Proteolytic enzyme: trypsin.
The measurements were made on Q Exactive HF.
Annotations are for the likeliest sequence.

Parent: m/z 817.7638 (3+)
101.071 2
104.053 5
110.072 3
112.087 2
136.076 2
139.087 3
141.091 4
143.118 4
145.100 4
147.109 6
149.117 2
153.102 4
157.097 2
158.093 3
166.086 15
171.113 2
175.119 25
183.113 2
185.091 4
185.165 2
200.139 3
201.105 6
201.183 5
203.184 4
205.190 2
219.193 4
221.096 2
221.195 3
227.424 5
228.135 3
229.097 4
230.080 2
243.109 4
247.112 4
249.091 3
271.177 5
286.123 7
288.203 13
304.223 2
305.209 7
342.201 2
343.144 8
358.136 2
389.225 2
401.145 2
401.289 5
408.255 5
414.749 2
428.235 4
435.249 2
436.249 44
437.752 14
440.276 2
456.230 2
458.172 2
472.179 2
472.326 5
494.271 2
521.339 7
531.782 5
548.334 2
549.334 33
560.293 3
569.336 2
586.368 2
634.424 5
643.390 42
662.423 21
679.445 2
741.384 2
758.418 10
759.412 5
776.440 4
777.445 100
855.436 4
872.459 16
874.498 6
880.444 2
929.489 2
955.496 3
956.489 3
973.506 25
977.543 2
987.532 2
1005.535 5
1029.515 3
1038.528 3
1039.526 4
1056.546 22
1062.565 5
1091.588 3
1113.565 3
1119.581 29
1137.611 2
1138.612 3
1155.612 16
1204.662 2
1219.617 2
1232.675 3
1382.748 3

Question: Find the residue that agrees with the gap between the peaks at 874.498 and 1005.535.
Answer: A difference of 131.037 is observed; it matches methionine (M), residue mass 131.040.

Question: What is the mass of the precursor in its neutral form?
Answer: A neutral mass of 2450.270 Da follows from (m/z − 1.00728) × 3.

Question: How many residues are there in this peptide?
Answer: Its length is 20 residues.

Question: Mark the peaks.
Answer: 104.053 = imm(M), 112.087 = imm(R-17), 143.118 = internal GI-28, 158.093 = y1-17, 171.113 = internal GI, 175.119 = y1, 221.096 = internal M[Oxidation]T-28, 228.135 = internal GGI, 243.109 = internal GNA, 247.112 = internal VM[Oxidation], 249.091 = internal M[Oxidation]T, 271.177 = y2-17, 286.123 = internal PMG, 288.203 = y2, 342.201 = internal LLD, 343.144 = internal PMGG, 358.136 = internal DGNA, 401.145 = internal NDGN, 401.289 = y3, 408.255 = a1, 436.249 = b1, 456.230 = internal PMGGI, 472.326 = y4, 521.339 = a2, 549.334 = b2, 569.336 = y5-17, 586.368 = y5, 634.424 = a3, 643.390 = y6, 662.423 = b3, 741.384 = y7-17, 758.418 = y7, 777.445 = b4, 855.436 = y8-17, 872.459 = y8, 874.498 = b5, 955.496 = y9-18, 956.489 = y9-17, 973.506 = y9, 977.543 = a6, 987.532 = b6-18, 1005.535 = b6, 1056.546 = y10-64, 1062.565 = b7, 1091.588 = a8, 1119.581 = b8, 1155.612 = y11-64, 1219.617 = y11, 1232.675 = b9, 1382.748 = y14-64

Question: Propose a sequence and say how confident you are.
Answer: [iTRAQ8plex]-MLLDPMGGIVM[Oxidation]TNDGNAILR
How sure: 99%

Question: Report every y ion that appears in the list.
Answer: y1, y2, y3, y4, y5, y6, y7, y8, y9 and y11.